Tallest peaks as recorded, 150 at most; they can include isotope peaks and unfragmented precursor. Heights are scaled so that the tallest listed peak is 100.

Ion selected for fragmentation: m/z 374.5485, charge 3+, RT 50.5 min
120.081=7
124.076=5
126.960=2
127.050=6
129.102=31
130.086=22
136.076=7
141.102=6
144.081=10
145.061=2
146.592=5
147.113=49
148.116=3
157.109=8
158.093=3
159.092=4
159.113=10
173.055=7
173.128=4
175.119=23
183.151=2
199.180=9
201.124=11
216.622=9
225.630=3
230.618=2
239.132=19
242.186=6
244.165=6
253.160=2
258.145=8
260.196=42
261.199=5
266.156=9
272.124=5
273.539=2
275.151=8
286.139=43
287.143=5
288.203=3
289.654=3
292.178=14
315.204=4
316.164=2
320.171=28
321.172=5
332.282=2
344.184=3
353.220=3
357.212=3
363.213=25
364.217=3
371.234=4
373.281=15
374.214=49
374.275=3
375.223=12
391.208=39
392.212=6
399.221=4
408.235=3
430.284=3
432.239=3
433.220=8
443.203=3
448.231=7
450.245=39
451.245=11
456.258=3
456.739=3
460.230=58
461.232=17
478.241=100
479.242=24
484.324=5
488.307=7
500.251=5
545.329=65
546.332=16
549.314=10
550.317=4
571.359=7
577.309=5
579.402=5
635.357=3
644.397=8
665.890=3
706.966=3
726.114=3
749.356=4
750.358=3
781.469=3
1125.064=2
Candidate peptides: {"RYASVGDIIK": "confident, 99%"}
Modifications: none
Matched intensity: 68%
Backbone bonds with an ion: 8 of 9
Protein match: Large ribosomal subunit protein uL14 (rplN, Q1LI47)
Residues: 31-40
Annotation: b4 (478.241), y5 (545.329), b4-18 (460.230), y1 (147.113), int GDI (286.139), y2 (260.196), a4 (450.245), b3 (391.208), y1-18 (129.102), b2 (320.171), a3 (363.213), b4 isotope (479.242), y1-17 (130.086), b4-18 isotope (461.232), y5 isotope (546.332), a2 (292.178), a4 isotope (451.245), a5 (549.314), y6 (644.397), int ASV (258.145), int GD (173.055), imm. Y (136.076), y4 (488.307), b3 isotope (392.212), y2-18 (242.186), y2 isotope (261.199), int VGD (272.124), b2 isotope (321.172), b5 (577.309), int GDI isotope (287.143), b7 (749.356), int GDII (399.221), a5 isotope (550.317), y7-18^2 (357.212), y1 isotope (148.116), a3 isotope (364.217), b7 isotope (750.358), b4-18^2 (230.618), int GD-28 (145.061)

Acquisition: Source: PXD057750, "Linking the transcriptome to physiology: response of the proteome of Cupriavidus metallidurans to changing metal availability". The specimen is from Cupriavidus metallidurans CH34. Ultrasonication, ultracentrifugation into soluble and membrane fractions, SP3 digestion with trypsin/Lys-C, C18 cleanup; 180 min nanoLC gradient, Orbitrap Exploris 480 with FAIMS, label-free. The sample: medium: Tris-buffered mineral salt medium with sodium gluconate. Digested with trypsin. These are HCD spectra acquired on Orbitrap Exploris 480.